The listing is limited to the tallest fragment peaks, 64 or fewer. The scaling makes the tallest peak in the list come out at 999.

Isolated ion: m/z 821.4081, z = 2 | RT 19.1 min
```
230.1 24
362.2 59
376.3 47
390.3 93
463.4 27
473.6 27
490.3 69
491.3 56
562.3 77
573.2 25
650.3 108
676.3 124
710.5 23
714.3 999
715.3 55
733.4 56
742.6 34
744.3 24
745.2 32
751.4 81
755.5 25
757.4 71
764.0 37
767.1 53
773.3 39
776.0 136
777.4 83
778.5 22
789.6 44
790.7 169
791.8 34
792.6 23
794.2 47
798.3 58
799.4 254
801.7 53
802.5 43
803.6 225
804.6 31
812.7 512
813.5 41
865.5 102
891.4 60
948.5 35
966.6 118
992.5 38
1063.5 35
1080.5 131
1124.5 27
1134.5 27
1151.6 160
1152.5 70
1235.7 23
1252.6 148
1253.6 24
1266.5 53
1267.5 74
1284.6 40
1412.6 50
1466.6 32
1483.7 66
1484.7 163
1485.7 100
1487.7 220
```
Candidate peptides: {"(+229.16)-C(+57.02)TANTNTC(+57.02)NK(+229.16)": "99%"}
PTMs: a TMT 6/10/11-plex tag on the N-terminus, carbamidomethylation on C1, carbamidomethylation on C8 and a TMT 6/10/11-plex tag on K10
Monoisotopic mass: 1640.8016 Da
Bonds covered: 9 of 9
Protein: Protein disulfide-isomerase A3 (PDIA3, P30101)
Ion assignments: prec-H2O^2+ = 812.7 | y8 = 1151.6 | y9 = 1252.6 | y7 = 1080.5 | b4 = 676.3 | y6 = 966.6 | y3 = 650.3 | y5 = 865.5 | b1 = 390.3 | b5 = 777.4 | y4 = 751.4 | b3 = 562.3 | b8 = 1152.5 | y2 = 490.3 | b6 = 891.4 | a1 = 362.2 | y4-H2O = 733.4 | b9 = 1266.5 | y1 = 376.3 | b7 = 992.5 | y7-NH3 = 1063.5 | y6-H2O = 948.5 | a8 = 1124.5 | a2 = 463.4 | y9 isotope = 1253.6 | b5 isotope = 778.5

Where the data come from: Organism of origin: Homo sapiens. Conditions of this sample: fraction: 18. Digestion of the proteins employed trypsin. Mass spectrometer Orbitrap Fusion Lumos, fragmentation CID. Low-resolution MS/MS; allow 0.5 m/z on fragment masses.